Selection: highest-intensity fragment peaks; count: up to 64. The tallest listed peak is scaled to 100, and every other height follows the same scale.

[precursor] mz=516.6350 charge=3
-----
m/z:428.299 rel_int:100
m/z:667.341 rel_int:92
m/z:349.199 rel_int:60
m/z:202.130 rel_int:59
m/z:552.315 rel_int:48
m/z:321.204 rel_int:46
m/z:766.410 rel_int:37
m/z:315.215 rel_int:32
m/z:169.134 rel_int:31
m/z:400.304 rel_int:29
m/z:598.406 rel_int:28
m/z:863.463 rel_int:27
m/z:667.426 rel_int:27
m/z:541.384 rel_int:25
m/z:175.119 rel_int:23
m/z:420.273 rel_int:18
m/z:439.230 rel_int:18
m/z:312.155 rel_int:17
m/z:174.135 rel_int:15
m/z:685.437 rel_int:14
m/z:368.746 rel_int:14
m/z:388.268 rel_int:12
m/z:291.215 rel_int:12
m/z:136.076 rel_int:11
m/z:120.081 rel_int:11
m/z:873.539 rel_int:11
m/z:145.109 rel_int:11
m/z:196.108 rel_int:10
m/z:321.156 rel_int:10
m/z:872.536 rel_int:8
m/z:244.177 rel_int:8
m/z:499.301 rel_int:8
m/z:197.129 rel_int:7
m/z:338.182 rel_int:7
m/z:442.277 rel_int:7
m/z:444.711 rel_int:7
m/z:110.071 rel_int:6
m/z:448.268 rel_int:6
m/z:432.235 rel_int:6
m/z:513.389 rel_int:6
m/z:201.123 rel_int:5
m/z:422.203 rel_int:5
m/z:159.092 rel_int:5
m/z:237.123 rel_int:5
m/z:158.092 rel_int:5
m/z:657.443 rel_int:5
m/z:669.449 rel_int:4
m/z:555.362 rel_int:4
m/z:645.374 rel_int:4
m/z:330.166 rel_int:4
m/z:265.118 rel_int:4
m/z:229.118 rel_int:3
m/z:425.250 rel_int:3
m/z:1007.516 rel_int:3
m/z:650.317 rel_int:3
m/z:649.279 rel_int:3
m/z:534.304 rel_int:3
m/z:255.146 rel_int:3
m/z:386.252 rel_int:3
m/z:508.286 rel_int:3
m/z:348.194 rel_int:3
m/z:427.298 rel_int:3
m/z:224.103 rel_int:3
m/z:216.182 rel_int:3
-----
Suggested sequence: (+144.10)-VALIGSPVDLTYR
Reliability: very high, 99%
Calculated mass: 1546.8841 Da
Precursor mass error: -0.6 ppm
Share of listed intensity explained: 65%
Bonds covered: 12 of 12
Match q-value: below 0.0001
Organism: Mus musculus
Measured neutral mass: 1546.883 Da
Residues whose order the peaks leave open: none
Peak identities:
428.299	b3
667.341	y5
552.315	y4
766.410	y6
315.215	b2
169.134	internal-PV-28
400.304	a3
598.406	b5
863.463	y7
667.426	b6-18
541.384	b4
175.119	y1
439.230	y3
312.155	internal-PVD
685.437	b6
136.076	Y immonium
145.109	intact tag
321.156	y2-17
244.177	b1
197.129	internal-PV
338.182	y2
432.235	y7^2
513.389	a4
201.123	internal-DL-28
422.203	y3-17
237.123	internal-TY-28
158.092	y1-17
657.443	a6
330.166	internal-DLT
265.118	internal-TY
229.118	internal-DL
1007.516	y9
650.317	y5-17
534.304	y4-18
216.182	a1

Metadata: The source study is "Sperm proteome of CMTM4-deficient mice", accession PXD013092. Source organism: Mus musculus. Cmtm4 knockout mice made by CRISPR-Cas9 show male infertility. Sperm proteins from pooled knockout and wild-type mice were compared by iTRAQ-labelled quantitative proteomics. Recorded for this sample: material: sperm; itraq mix: Cmtm4 knockout and wild type. Protease used: trypsin. Note that the instrument was Q Exactive.